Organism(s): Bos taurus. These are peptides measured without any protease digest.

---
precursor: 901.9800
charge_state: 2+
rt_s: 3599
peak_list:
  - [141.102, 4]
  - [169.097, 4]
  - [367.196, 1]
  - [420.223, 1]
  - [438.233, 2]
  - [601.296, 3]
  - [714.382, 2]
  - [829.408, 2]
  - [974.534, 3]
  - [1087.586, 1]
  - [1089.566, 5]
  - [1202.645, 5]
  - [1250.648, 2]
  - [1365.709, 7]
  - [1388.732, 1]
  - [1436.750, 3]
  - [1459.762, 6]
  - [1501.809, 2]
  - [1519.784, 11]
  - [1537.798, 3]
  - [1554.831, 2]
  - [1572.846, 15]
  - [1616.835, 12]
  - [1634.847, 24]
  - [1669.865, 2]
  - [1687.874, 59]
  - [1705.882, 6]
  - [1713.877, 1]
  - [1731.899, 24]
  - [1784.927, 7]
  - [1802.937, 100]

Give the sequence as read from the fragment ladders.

The neutral mass is 1801.945 Da for the 2+ precursor at m/z 901.9800.

y ions in order from the C-terminus, measured from water plus a proton (19.018):
y? 974.534: +955.516 = a stretch of undetermined residues
y? 1089.566: +115.032 = D
y? 1202.645: +113.079 = L/I
y? 1365.709: +163.064 = Y
y? 1436.750: +71.041 = A
y? 1537.798: +101.048 = T
y? 1634.847: +97.049 = P
y? 1731.899: +97.052 = P
Taking the last y ion from MH+ leaves 71.05 = A

b series (read from the N-terminus; start 1.007, a proton):
b2 169.097: +168.090 = a gap consistent with A + P
b4 367.196: +198.099 = a gap consistent with P + T
b5 438.233: +71.037 = A
b6 601.296: +163.063 = Y
b7 714.382: +113.086 = L/I
b8 829.408: +115.026 = D
b? 1459.762: +630.354 = a stretch of undetermined residues
b? 1572.846: +113.084 = L/I
b? 1687.874: +115.028 = D
MH+ minus water minus the last b ion: 97.07 = P

The steps fix APPTAYLD(630.354 Da)LDP, where a mass stands for residues that they leave open. Any L could be I.

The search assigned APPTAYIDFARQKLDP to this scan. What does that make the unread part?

Gap 630.354 -> FARQK (630.360)
Whole peptide: calculated 1801.936 Da, measured 1801.945.

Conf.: firm, 99%
Annotated peaks:
141.10	a2+
169.10	b2+
367.20	b4+
420.22	b5-H2O+
438.23	b5+
601.30	b6+
714.38	b7+
829.41	b8+
974.53	y8+
1089.57	y9+
1202.65	y10+
1365.71	y11+
1436.75	y12+
1459.76	b13+
1519.78	y13-H2O+
1537.80	y13+
1554.83	b14-H2O+
1572.85	b14+
1616.84	y14-H2O+
1634.85	y14+
1669.87	b15-H2O+
1687.87	b15+
1713.88	y15-H2O+
1731.90	y15+
1802.94	parent+